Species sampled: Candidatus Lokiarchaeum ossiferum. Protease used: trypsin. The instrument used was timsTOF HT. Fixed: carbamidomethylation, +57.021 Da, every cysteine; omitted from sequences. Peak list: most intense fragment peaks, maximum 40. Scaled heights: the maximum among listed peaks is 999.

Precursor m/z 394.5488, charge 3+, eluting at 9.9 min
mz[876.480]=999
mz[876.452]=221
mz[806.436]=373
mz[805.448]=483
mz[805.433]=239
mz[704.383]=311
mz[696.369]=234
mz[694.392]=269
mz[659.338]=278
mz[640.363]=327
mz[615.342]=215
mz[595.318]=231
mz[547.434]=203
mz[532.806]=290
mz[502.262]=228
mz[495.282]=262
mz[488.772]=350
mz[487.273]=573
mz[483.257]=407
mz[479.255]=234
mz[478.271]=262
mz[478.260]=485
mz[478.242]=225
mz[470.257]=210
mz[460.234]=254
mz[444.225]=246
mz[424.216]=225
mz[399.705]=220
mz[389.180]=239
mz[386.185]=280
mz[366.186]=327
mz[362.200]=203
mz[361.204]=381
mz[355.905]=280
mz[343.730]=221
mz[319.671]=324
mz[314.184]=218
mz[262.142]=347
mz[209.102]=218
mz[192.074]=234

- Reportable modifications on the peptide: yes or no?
  None to report.

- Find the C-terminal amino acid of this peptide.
  Lysine, symbol K.

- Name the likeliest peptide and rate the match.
  AHPATNTKVDK - 99%

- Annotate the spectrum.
  - 209.10: b2
- 262.14: y2
- 361.20: y3
- 460.23: b5-H2O
- 478.24: b5
- 478.26: y9-H2O^2
- 487.27: y9^2
- 704.38: y6
- 805.45: y7
- 876.48: y8

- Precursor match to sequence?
  Referenced to the computed m/z of 394.5473, the error is +3.8 ppm.

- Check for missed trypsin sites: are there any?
  1, located after K8.

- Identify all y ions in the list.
  y2, y3, y6, y7, y8 and y9.